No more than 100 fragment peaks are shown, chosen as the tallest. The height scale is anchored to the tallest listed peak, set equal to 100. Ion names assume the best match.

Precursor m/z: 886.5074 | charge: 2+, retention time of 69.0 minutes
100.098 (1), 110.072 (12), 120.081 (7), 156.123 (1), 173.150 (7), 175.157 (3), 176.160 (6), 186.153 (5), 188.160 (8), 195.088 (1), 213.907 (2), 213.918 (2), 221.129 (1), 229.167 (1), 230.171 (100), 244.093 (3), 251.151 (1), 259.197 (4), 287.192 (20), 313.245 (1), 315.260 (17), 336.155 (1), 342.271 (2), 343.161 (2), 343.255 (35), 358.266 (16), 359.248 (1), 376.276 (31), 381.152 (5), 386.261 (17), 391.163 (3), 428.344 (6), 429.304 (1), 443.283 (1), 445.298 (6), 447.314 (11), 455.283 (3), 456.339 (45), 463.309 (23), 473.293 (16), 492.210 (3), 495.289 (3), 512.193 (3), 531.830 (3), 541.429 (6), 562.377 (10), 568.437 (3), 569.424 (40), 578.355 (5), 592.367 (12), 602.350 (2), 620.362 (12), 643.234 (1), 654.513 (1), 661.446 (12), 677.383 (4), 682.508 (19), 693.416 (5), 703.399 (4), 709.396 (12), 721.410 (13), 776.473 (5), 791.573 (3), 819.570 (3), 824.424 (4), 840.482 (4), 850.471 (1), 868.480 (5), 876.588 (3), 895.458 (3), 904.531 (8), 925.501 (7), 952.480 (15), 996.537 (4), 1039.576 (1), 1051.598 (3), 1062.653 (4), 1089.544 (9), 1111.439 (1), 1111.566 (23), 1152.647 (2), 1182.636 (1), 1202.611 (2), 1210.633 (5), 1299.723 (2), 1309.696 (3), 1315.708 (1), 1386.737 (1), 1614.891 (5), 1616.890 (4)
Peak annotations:
- 376.28: y1+
- 463.31: y2+
- 562.38: y3+
- 661.45: y4+
- 776.47: y5+
- 904.53: y7+
- 1051.60: y8+
- 1152.65: y9+
- 1299.72: y10+
- 1386.74: y11+
- 287.19: b1+
- 386.26: b2+
- 473.29: b3+
- 620.36: b4+
- 721.41: b5+
- 868.48: b6+
- 925.50: b7+
- 996.54: b8+
- 1111.57: b9+
- 1210.63: b10+
- 1309.70: b11+
- 359.25: y1-NH3+
- 455.28: b3-H2O+
- 602.35: b4-H2O+
- 703.40: b5-H2O+
- 850.47: b6-H2O+
- 259.20: a1+
- 358.27: a2+
- 445.30: a3+
- 592.37: a4+
- 693.42: a5+
- 840.48: a6+
- 1182.64: a10+
- 244.09: GAD internal
- 336.16: SFT internal
- 343.16: GADV internal
- 391.16: FGAD internal
- 120.08: imm(F)
- 230.17: intact tag
Candidate: (tmt)-GVSFTFGADVVSK(tmt) 99%
Formula: C76[13C]8H132N16[15N]2O23
Calculated mass: 1770.9922 Da
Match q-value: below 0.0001
Protein's organism: Mus musculus
Precursor neutral mass: 1771.000 Da
Order taken from the database: none
Further peaks fit a co-eluting peptide: (tmt)-LLLLHGADMMAK(tmt) (2+, m/z 886.03): y2+ 447.31, b2+ 456.34, b3+ 569.42, y3+ 578.36, b4+ 682.51, y4+ 709.40, b5+ 819.57, y5+ 824.42, b6+ 876.59, y6+ 895.46, y7+ 952.48, b8+ 1062.65, y8+ 1089.54, y10+ 1315.71

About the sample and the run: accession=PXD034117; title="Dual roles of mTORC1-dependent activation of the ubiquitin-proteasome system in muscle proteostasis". This one is from Mus musculus. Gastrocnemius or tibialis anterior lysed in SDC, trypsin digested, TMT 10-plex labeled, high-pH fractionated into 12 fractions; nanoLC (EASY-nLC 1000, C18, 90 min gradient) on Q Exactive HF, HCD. Sample details: material: skeletal muscle. Proteolysis: trypsin. Recorded on Q Exactive HF.